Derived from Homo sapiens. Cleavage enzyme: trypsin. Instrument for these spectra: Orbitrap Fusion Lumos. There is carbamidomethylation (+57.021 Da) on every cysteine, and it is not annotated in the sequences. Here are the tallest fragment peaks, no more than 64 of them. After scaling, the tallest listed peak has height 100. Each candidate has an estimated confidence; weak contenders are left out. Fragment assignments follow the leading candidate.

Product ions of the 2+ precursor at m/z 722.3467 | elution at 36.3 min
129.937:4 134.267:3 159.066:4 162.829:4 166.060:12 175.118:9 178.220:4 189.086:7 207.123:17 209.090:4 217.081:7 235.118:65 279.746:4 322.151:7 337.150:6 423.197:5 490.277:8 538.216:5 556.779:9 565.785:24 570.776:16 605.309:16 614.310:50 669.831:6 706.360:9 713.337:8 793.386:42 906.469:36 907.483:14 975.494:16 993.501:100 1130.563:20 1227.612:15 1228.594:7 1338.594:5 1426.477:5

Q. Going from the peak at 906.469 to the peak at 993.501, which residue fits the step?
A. The gap is 87.032, which matches serine (S), residue mass 87.032.

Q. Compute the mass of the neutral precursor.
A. In daltons, 1442.679, from (m/z − 1.00728) × 2.

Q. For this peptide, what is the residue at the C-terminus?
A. It is arginine (R).

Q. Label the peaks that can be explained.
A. {"175.118": "y1", "189.086": "a2", "207.123": "int PH-CO", "217.081": "b2", "235.118": "int PH", "322.151": "int PHS", "490.277": "y4", "538.216": "b5", "556.779": "y10-H2O^2+", "565.785": "y10^2+", "605.309": "y11-H2O^2+", "614.310": "y11^2+", "669.831": "y12-H2O^2+", "706.360": "y6", "713.337": "prec-H2O^2+", "793.386": "y7", "906.469": "y8", "975.494": "y9-H2O", "993.501": "y9", "1130.563": "y10", "1227.612": "y11"}

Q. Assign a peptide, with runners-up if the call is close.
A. SEPHSLSSEALMR
Certainty: almost certain, 99%

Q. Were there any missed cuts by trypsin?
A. No.

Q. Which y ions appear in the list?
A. y1, y4, y6, y7, y8, y9, y10 and y11.

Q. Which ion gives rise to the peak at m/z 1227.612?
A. m/z 1227.612 is y11: the last 11 residues (PHSLSSEALMR), charge 1+.

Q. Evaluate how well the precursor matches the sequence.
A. Theory gives m/z 722.3485; the error is then -2.4 ppm.